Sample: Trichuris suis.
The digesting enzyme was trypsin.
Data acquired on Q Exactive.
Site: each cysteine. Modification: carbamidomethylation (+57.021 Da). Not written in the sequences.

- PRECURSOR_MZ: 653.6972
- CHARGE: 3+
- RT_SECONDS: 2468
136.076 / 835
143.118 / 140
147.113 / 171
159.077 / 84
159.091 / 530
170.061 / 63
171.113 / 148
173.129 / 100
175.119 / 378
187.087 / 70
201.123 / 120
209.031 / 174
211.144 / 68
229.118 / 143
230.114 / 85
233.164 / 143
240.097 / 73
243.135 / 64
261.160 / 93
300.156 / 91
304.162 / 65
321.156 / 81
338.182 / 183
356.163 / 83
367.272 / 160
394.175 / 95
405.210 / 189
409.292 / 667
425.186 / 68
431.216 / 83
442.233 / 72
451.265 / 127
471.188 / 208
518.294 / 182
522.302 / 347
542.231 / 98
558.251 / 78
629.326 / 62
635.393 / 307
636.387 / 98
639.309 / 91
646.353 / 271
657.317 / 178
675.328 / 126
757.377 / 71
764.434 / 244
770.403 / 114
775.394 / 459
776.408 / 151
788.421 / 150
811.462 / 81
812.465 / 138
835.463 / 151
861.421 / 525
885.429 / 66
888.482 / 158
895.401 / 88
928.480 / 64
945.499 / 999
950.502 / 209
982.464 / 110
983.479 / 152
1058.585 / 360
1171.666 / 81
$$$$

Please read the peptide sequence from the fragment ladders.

The precursor has m/z 653.6972 and charge 3+, which gives a neutral mass of 1958.070 Da.

From a start of water plus a proton (19.018), the y ions read from the C-terminal end:
y1 175.119: +156.101 = R
y2 304.162: +129.043 = E
y3 405.210: +101.048 = T
y4 518.294: +113.084 = L/I
y5 646.353: +128.059 = Q
y6 775.394: +129.041 = E
y7 888.482: +113.088 = L/I
y8 945.499: +57.017 = G
y9 1058.585: +113.086 = L/I
y10 1171.666: +113.081 = L/I
Between the last y ion and the whole peptide (MH+): 787.41 = residues left unassigned

Reading from the N-terminal end, the b series starts at a proton (1.007):
b2 201.123: +200.116 = a gap that may be L/I + S, or T + V (this step gives no order)
b? 675.328: +474.205 = residues left unassigned
b? 788.421: +113.093 = L/I

Together the steps give {200.116}{474.205}LLLGLEQLTER, with each open stretch written as its mass. Read L as L or I.

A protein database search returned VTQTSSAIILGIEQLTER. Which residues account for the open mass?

200.116 Da is VT, whose residues add up to 200.116.
474.205 Da is QTSSA, whose residues add up to 474.207.
Its calculated mass is 1958.068 Da, and the precursor gives 1958.070.

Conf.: 0.99
Peak identities: y8 945.50 | y6 775.39 | y1 175.12 | y9 1058.59 | y5 646.35 | y3 405.21 | y4 518.29 | b7-H2O 657.32 | y7 888.48 | b8 788.42 | b7 675.33 | b2 201.12 | b8-H2O 770.40 | a2 173.13 | GIE internal 300.16 | y10 1171.67 | y6-H2O 757.38 | y2 304.16 | y8-NH3 928.48 | y5-NH3 629.33